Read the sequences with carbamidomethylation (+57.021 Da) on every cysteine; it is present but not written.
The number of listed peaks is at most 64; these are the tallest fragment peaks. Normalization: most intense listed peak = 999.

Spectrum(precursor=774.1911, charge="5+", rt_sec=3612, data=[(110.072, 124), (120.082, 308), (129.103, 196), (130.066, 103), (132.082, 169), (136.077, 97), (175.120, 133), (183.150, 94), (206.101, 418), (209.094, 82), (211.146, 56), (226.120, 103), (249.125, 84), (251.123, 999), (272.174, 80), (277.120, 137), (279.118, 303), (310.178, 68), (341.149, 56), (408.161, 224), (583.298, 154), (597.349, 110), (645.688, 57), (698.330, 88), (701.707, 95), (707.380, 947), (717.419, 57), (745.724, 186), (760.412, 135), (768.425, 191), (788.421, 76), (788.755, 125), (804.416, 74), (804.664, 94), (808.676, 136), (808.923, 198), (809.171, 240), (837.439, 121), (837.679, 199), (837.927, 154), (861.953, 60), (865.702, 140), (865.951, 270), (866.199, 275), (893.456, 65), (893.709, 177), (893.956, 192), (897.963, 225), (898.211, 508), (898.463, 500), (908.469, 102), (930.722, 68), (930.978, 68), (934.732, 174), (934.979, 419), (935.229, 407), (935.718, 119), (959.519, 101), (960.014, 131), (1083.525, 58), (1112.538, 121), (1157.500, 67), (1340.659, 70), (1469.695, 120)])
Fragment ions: {"110.072": "immonium H", "120.082": "immonium F", "136.077": "immonium Y", "175.120": "y1", "251.123": "a2", "272.174": "y2", "279.118": "b2", "408.161": "b3", "597.349": "y5-NH3", "645.688": "y16+++", "707.380": "y18+++", "745.724": "y19+++", "760.412": "y6-NH3", "788.421": "y20+++", "788.755": "y20+++ iso1", "959.519": "y16-NH3++", "960.014": "y16-NH3++ iso1", "1157.500": "b9"}
What it could be:
- MFEIDYSRDSFLKDGQPFRYISGSIHYSRVPR [90%]
Mods: none; Elemental formula: C175H260N48O50S; Calculated monoisotopic mass: 3865.8999 Da; Mass error: +5.0 ppm; Backbone bonds with an ion: 9 of 31; Protein match: Beta-galactosidase (GLB1, P16278); Residues: 31-62

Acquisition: The biological source of the sample is Homo sapiens. Digestion enzyme: trypsin. Fragmented by HCD.